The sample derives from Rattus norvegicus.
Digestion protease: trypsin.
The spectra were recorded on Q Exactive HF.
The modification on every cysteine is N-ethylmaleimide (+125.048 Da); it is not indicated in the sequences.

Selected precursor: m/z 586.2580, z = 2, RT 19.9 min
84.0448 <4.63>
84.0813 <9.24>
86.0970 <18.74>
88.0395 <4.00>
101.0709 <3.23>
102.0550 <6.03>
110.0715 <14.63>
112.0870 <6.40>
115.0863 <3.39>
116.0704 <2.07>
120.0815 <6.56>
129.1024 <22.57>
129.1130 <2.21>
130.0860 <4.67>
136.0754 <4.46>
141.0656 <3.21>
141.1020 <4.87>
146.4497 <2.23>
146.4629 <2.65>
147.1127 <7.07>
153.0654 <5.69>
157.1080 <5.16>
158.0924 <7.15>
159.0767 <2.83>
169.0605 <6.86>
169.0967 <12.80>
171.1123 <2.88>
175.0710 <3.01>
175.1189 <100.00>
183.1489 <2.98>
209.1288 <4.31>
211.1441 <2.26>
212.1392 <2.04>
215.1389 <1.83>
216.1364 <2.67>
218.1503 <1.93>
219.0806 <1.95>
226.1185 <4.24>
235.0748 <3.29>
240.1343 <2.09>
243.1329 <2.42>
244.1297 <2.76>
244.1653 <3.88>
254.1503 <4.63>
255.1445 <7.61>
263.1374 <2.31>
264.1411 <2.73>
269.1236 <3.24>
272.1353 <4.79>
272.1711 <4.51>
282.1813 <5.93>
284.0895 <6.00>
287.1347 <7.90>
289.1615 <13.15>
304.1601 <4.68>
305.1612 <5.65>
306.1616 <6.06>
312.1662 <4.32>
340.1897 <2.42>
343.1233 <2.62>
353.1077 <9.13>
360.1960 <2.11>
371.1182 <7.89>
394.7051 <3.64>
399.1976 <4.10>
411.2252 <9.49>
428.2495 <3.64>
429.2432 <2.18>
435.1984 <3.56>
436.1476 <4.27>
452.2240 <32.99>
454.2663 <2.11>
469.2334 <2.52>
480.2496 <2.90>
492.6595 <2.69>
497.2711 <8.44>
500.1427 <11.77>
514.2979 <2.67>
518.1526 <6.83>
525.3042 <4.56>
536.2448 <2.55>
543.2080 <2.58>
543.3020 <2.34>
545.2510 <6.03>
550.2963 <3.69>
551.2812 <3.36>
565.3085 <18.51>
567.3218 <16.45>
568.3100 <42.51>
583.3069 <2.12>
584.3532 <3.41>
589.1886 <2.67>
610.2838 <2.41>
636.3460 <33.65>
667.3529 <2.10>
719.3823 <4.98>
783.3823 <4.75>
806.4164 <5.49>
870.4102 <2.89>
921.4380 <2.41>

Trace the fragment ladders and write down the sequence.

Precursor neutral mass is 1170.501 Da (m/z 586.2580, charge state 2+).

y series, C-terminal end first, starting from the mass of water plus a proton (19.018):
y1 175.1189: +156.1011 = R
y2 289.1615: +114.0426 = N
y3 452.2240: +163.0625 = Y
y4 565.3085: +113.0845 = L/I
y5 636.3460: +71.0375 = A
y6 783.3823: +147.0363 = M(+15.99)
y7 870.4102: +87.0279 = S
From the last y ion to the intact peptide (MH+): 301.10 = tentatively D + W, order unknown

Together the steps give [301.10]SM[Oxidation]ALYNR, with each open stretch written as its mass. Mass does not tell L from I, so L stands for either.

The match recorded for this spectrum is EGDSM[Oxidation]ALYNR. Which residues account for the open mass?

301.10 = EGD (calculated 301.091)
Its calculated mass is 1170.498 Da, and the precursor gives 1170.501.

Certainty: 0.99
Marked peaks: 175.1189: y1, 289.1615: y2, 452.2240: y3, 565.3085: y4, 636.3460: y5, 783.3823: y6, 870.4102: y7, 157.1080: y1-H2O, 158.0924: y1-NH3, 272.1353: y2-NH3, 435.1984: y3-NH3, 719.3823: y6-CH4SO, 806.4164: y7-CH4SO, 921.4380: y8-CH4SO, 169.0605: b2-H2O, 284.0895: b3-H2O, 371.1182: b4-H2O, 518.1526: b5-H2O, 543.2080: b6-CH4SO, 589.1886: b6-H2O, 102.0550: a1, 159.0767: a2, 219.0806: M[Oxidation]A internal, 235.0748: SM[Oxidation] internal, 84.0448: Imm-E-H2O, 86.0970: Imm-L/I, 88.0395: Imm-D, 112.0870: Imm-R-NH3, 129.1130: Imm-R, 136.0754: Imm-Y